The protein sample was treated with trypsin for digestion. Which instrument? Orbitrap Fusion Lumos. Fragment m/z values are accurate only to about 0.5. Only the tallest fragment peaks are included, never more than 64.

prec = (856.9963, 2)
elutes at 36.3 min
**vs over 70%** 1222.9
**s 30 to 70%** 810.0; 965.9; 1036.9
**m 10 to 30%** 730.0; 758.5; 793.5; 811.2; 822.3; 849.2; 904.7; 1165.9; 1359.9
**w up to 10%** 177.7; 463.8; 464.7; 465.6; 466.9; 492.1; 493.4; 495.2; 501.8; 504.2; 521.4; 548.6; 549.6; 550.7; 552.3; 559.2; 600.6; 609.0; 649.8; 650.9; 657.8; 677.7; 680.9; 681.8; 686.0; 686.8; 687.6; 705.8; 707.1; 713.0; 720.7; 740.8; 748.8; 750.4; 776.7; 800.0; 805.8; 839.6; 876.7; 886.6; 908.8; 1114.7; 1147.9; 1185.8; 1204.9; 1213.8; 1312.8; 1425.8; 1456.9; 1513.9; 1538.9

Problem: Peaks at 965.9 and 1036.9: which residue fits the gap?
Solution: The residue mass of alanine (A) is 71.0, which matches the gap of 71.0.

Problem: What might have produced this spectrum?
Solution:
- AGAGPHGEAGVPLVVLLR, near certain, 99%

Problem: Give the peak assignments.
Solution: b(7) (548.6) | b(8) (677.7) | y(7) (810.0) | a(11) (876.7) | b(11)-H2O (886.6) | b(11) (904.7) | y(8) (908.8) | y(9) (965.9) | y(10) (1036.9) | b(13) (1114.7) | y(11)-H2O (1147.9) | y(11) (1165.9) | y(12)-H2O (1204.9) | b(14) (1213.8) | y(12) (1222.9) | b(15) (1312.8) | y(13) (1359.9) | b(16) (1425.8) | y(14) (1456.9) | b(17) (1538.9)

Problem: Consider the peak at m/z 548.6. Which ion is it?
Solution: That's b(7) at m/z 548.6, in other words the first 7 residues (AGAGPHG), charge 1+.

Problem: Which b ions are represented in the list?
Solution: b7, b8, b11, b13, b14, b15, b16 and b17.

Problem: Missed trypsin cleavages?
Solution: No missed sites.

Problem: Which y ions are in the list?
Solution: y7, y8, y9, y10, y11, y12, y13 and y14.